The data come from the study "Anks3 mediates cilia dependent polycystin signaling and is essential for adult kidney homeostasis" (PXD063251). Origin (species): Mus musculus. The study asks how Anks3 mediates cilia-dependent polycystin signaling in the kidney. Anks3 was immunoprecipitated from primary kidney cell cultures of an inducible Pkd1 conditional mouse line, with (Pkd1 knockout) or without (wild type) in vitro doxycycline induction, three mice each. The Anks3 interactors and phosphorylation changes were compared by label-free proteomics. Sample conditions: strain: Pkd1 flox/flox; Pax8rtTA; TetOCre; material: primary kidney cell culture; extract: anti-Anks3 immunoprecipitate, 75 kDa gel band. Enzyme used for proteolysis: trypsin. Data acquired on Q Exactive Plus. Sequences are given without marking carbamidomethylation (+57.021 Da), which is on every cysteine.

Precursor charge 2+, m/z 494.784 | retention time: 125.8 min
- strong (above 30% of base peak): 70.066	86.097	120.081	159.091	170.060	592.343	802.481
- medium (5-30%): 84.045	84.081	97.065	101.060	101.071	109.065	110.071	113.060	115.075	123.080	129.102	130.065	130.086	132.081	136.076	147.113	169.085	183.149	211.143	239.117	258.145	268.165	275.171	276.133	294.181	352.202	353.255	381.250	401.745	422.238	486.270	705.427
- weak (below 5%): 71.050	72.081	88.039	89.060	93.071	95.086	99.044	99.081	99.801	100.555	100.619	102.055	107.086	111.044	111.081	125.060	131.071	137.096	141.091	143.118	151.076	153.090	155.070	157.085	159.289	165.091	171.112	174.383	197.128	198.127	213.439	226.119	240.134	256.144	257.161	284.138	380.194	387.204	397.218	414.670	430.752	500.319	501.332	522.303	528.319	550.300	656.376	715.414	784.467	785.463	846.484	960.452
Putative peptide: WPLGIFQK
Chance of being right: 99%
Chemical formula: C50H73N11O10
Explained intensity: 58%
Measured neutral mass: 987.553 Da
Fragment matches:
147.11: y1
275.17: y2
422.24: y3
268.17: y4²⁺
592.34: y5
705.43: y6
802.48: y7
401.75: y7²⁺
284.14: b2
397.22: b3
129.10: y1-H2O
130.09: y1-NH3
257.16: y2-H2O
258.15: y2-NH3
256.14: a2
486.27: precursor-NH3²⁺
143.12: LG-CO internal
171.11: LG internal
183.15: PL-CO internal
211.14: PL internal
276.13: FQ internal
381.25: PLGI internal
528.32: PLGIF internal
656.38: PLGIFQ internal
70.07: imm(P)
84.05: imm(Q-NH3)
84.08: imm(K-NH3)
86.10: imm(L/I)
101.07: imm(Q)
120.08: imm(F)
159.09: imm(W)